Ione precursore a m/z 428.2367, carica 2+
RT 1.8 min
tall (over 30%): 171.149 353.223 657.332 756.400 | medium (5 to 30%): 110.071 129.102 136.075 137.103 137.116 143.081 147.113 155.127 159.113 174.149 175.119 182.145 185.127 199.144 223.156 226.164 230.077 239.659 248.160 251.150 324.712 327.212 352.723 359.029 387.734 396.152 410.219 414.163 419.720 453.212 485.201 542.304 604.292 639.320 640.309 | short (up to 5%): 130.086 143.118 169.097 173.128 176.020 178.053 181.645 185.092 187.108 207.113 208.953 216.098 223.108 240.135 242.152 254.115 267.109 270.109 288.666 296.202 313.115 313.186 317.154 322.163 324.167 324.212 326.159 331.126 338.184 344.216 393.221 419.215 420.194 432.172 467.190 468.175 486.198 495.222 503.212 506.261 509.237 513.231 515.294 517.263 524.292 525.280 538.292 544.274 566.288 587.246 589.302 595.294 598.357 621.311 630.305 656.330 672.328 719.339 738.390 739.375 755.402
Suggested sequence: VVDNTTAK[+8.0142]
Certainty: very high, 99%
Modifications: a heavy SILAC label on K8
Formula: C29[13C]6H62N8[15N]2O14
Theoretical neutral mass: 854.4589 Da
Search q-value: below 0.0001
Measured neutral mass: 854.459 Da
Residues whose order the peaks leave open: N4-T5
Assignments:
y1-H2O 137.12
y1 155.13
a2 171.15
b2 199.14
y2 226.16
int(DNT-H2O) 313.12
y3 327.21
int(DNT) 331.13
precursor-NH3 2+ 419.72
int(DNTT) 432.17
y5-H2O 524.29
y5-NH3 525.28
y5 542.30
b6 630.31
y6-H2O 639.32
y6-NH3 640.31
y6 657.33
y7-H2O 738.39
y7-NH3 739.38
y7 756.40

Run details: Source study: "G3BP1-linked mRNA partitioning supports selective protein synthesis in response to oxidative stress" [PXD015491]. Sampled organism(s): Homo sapiens. Sample conditions: strain: PC-3; material: cells; extract: streptavidin pull-down of APEX-biotinylated proteins; silac mix: light empty-vector APEX control and heavy APEX-G3BP1. Digestion enzyme: trypsin. Recorded with HCD fragmentation (instrument: Orbitrap Fusion Lumos).